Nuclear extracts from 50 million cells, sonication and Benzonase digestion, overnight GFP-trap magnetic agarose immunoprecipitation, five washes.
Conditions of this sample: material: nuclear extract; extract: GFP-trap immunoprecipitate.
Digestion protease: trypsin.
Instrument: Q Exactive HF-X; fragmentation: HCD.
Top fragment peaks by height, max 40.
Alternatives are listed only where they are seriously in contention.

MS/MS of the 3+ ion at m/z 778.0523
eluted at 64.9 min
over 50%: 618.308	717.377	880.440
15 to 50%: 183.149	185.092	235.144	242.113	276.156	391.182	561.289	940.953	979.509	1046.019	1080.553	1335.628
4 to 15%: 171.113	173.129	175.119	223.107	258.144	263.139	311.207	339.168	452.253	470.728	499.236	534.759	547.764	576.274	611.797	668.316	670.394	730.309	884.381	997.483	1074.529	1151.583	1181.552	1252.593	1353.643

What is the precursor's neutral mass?
The value is 2331.135 Da, the product of (m/z − 1.00728) and 3.

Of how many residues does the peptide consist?
Residue count: 22.

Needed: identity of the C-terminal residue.
That is lysine (K).

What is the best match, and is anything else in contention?
(+42.01)-AAGPISERNQDATVYVGGLDEK
Chance of being right: 99%
Runners-up: none in contention

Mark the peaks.
| m/z | ion |
|---|---|
| 880.440 | y8 |
| 618.308 | y6 |
| 717.377 | y7 |
| 185.092 | b2 |
| 242.113 | b3 |
| 940.953 | y17++ |
| 979.509 | y9 |
| 1335.628 | b13-H2O |
| 276.156 | y2 |
| 1046.019 | y19++ |
| 1080.553 | y10 |
| 561.289 | y5 |
| 391.182 | y3 |
| 235.144 | int(VY-CO) |
| 997.483 | y18++ |
| 258.144 | y2-H2O |
| 1181.552 | b11 |
| 1151.583 | y11 |
| 1353.643 | b13 |
| 263.139 | int(VY) |
| 452.253 | b5 |
| 1252.593 | b12 |
| 1074.529 | y20++ |
| 339.168 | b4 |
| 171.113 | int(GL) |

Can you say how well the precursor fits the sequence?
That is an error of +0.3 ppm, since the calculated m/z is 778.0520.